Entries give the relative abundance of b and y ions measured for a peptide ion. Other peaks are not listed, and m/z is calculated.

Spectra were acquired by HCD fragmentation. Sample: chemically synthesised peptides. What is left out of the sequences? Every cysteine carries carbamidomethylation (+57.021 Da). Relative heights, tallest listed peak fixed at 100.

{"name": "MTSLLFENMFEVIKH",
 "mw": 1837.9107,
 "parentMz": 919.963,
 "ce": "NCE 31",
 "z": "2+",
 "peak_mz": [156.077, 233.095, 284.172, 320.127, 397.256, 433.212, 496.324, 546.296, 625.367, 647.318, 703.860, 772.435, 803.919, 903.476, 1017.519, 1146.561, 1293.630, 1406.714],
 "i": [100.0, 40.2, 48.6, 38.7, 35.6, 30.8, 23.9, 16.3, 17.1, 10.2, 12.0, 20.0, 18.7, 14.9, 30.2, 46.9, 84.6, 28.7],
 "label": ["y1", "b2", "y2", "b3", "y3", "b4", "y4", "b5", "y5", "y10^2", "y11^2", "y6", "y13^2", "y7", "y8", "y9", "y10", "y11"]}

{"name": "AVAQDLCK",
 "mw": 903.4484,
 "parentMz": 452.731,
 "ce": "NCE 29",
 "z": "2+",
 "peak_mz": [147.113, 171.113, 242.150, 307.143, 332.160, 367.679, 417.213, 420.228, 535.254, 663.313, 734.350, 833.419],
 "i": [3.5, 36.7, 3.5, 22.5, 2.0, 3.5, 0.4, 10.6, 20.8, 14.8, 100.0, 3.7],
 "label": ["y1", "b2", "b3", "y2", "y5^2", "y6^2", "y7^2", "y3", "y4", "y5", "y6", "y7"]}

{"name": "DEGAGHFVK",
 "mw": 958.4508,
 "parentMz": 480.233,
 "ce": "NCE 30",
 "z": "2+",
 "peak_mz": [147.113, 245.077, 246.181, 302.098, 358.198, 373.135, 393.250, 422.719, 530.309, 567.216, 587.330, 658.367, 714.284, 715.389, 813.353],
 "i": [45.7, 54.0, 7.8, 28.9, 28.0, 3.4, 11.4, 7.5, 7.1, 4.9, 31.5, 11.6, 9.9, 100.0, 8.9],
 "label": ["y1", "b2", "y2", "b3", "y7^2", "b4", "y3", "y8^2", "y4", "b6", "y5", "y6", "b7", "y7", "b8"]}

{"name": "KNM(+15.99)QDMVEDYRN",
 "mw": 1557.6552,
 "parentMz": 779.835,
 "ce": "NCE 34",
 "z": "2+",
 "peak_mz": [133.061, 289.162, 452.225, 567.252, 696.295, 713.808, 795.363, 926.404, 1041.431, 1107.445, 1169.489],
 "i": [9.8, 8.2, 100.0, 13.2, 21.7, 7.0, 18.7, 28.6, 15.1, 11.0, 11.8],
 "label": ["y1", "y2", "y3", "y4", "y5", "b11^2", "y6", "y7", "y8", "b9", "y9"]}

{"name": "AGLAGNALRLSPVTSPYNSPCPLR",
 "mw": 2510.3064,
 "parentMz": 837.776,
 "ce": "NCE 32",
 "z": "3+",
 "peak_mz": [129.066, 175.119, 242.150, 288.203, 313.187, 321.673, 385.256, 412.741, 469.283, 512.799, 545.286, 552.269, 555.289, 561.325, 595.785, 610.859, 642.339, 729.371, 843.414, 844.427, 922.478, 937.558, 1006.477, 1014.538, 1024.590, 1100.071, 1103.530, 1135.589, 1190.562, 1220.711, 1291.610, 1321.759, 1408.791, 1487.731],
 "i": [10.7, 61.7, 63.2, 8.5, 16.1, 7.3, 22.3, 4.7, 5.9, 6.0, 7.6, 43.1, 7.3, 15.0, 18.7, 8.1, 58.8, 41.1, 43.8, 25.7, 8.5, 7.2, 27.8, 13.1, 42.5, 38.6, 100.0, 22.9, 30.0, 12.1, 28.2, 13.0, 18.2, 8.6],
 "label": ["b2", "y1", "b3", "y2", "b4", "y5^2", "y3", "b9^2", "b10^2", "b11^2", "y4", "y9^2", "b7", "b12^2", "y10^2", "b13^2", "y5", "y6", "y7", "y15^2", "y16^2", "b10", "y8", "y18^2", "b11", "y20^2", "y9", "y21^2", "y10", "b13", "y11", "b14", "b15", "y13"]}

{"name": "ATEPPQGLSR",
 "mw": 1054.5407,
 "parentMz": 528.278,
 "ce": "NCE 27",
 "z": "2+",
 "peak_mz": [173.092, 175.119, 262.151, 280.661, 302.135, 329.188, 375.235, 377.714, 399.187, 432.257, 442.235, 492.759, 560.315, 624.299, 657.368, 754.421, 794.404, 883.463],
 "i": [4.6, 0.8, 3.3, 0.2, 1.1, 11.4, 0.7, 100.0, 0.5, 4.7, 1.7, 0.2, 1.3, 0.1, 12.6, 37.6, 0.3, 6.8],
 "label": ["b2", "y1", "y2", "y5^2", "b3", "y6^2", "y3", "y7^2", "b4", "y4", "y8^2", "y9^2", "y5", "b6", "y6", "y7", "b8", "y8"]}

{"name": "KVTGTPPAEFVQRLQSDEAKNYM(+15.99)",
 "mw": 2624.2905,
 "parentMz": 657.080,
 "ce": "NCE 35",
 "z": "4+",
 "peak_mz": [166.053, 292.674, 329.117, 341.200, 443.159, 487.287, 571.254, 584.340, 642.292, 685.822, 713.677, 749.851, 752.430, 771.334, 799.386, 872.920, 881.473, 973.393, 1021.486, 1028.541],
 "i": [100.0, 9.3, 20.2, 7.6, 10.7, 62.5, 10.1, 24.1, 9.8, 6.8, 9.3, 22.7, 20.4, 9.0, 25.6, 16.5, 24.3, 4.9, 5.7, 8.8],
 "label": ["y1", "b6^2", "y2", "b7^2", "y3", "b5", "y4", "b6", "y5", "y11^2", "y18^3", "y12^2", "b8", "y6", "y13^2", "y14^2", "b9", "y8", "y17^2", "b10"]}